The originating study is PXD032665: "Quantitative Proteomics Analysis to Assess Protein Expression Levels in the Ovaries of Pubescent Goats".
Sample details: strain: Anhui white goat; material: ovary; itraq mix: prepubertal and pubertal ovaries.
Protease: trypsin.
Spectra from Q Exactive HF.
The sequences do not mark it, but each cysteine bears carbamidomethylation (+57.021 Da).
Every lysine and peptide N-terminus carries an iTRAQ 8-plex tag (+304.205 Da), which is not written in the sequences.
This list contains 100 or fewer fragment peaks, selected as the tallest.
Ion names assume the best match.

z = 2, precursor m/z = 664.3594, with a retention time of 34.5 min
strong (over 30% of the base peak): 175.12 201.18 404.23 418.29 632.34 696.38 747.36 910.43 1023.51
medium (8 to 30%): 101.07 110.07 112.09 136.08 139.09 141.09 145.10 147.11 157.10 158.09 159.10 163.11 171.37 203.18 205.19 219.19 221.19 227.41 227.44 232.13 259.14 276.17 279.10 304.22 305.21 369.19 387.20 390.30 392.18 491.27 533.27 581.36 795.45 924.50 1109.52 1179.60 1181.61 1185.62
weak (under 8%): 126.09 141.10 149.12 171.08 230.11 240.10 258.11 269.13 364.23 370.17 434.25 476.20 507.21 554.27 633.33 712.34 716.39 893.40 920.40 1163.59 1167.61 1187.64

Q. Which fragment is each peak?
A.
175.12,y1 +R
276.17,y2 +T
404.23,y3 +Q
533.27,y4 +E
632.34,y5 +V
747.36,y6 +D
910.43,y7 +Y
418.29,b1 +I
581.36,b2 +Y
696.38,b3 +D
924.50,b5 +VE
158.09,y1-NH3
259.14,y2-NH3
387.20,y3-NH3
893.40,y7-NH3
390.30,a1
230.11,int(QT)
240.10,int(EQ-H2O)
258.11,int(EQ)
279.10,int(YD)
507.21,int(YDVE)
101.07,imm. Q
112.09,imm. R-NH3
136.08,imm. Y

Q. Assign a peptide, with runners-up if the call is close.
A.
  IYDVEQTR 99%

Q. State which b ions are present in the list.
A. b1, b2, b3 and b5.

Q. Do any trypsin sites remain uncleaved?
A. There are none.